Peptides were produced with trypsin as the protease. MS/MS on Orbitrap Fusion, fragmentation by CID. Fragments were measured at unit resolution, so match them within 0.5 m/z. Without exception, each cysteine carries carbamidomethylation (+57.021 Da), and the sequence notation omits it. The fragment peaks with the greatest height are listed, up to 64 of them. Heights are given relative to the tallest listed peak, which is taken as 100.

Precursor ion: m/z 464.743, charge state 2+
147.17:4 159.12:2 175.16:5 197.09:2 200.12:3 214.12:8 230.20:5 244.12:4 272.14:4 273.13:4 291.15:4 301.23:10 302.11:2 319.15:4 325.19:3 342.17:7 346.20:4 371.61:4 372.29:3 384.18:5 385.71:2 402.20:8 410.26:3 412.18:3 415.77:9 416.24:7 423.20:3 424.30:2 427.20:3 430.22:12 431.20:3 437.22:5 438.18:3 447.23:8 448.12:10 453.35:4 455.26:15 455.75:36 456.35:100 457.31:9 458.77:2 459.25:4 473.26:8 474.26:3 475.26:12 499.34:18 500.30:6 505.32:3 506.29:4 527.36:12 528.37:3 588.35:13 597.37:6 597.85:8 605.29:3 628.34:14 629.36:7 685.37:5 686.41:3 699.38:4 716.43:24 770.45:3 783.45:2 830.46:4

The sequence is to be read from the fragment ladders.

The neutral mass is 927.471 Da for the 2+ precursor at m/z 464.743.

Start at 19.018 (water plus a proton) and follow the y series from the C-terminus:
y1 175.16: +156.14 = R
y2 272.14: +96.98 = P
y? 527.36: +255.22 = a gap that may be R + V (this step gives no order)
y? 628.34: +100.98 = T
y? 699.38: +71.04 = A
y? 770.45: +71.07 = A
From the final y ion to the whole peptide (MH+): 158.03 = a gap that may be A + S, or G + T (this step gives no order)

Reading from the N-terminal end, the b series starts at a proton (1.007):
b2 159.12: +158.11 = a gap that may be A + S, or G + T (this step gives no order)
b3 230.20: +71.08 = A
b4 301.23: +71.03 = A
b5 402.20: +100.97 = T
b6 473.26: +71.06 = A

b 473.26 plus y 272.14 differs from the neutral mass plus two protons by 184.09 = a gap that may be A + L/I, or P + S (this step gives no order)

Reading, N- to C-terminus: <158.11>AATA<184.09>PR (unresolved stretches are given as masses).

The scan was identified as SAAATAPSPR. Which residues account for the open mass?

158.11 = SA (calculated 158.069)
184.09 = PS (calculated 184.085)
The whole peptide comes to 927.477 Da, against 927.471 measured.

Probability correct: 99%
Peak annotations: 159.12: b2+, 175.16: y1+, 230.20: b3+, 272.14: y2+, 273.13: a4+, 301.23: b4+, 384.18: b5-H2O+, 402.20: b5+, 455.26: b6-H2O+, 455.75: parent-H2O++, 473.26: b6+, 474.26: b6+ iso1, 527.36: y5+, 528.37: y5+ iso1, 628.34: y6+, 699.38: y7+, 770.45: y8+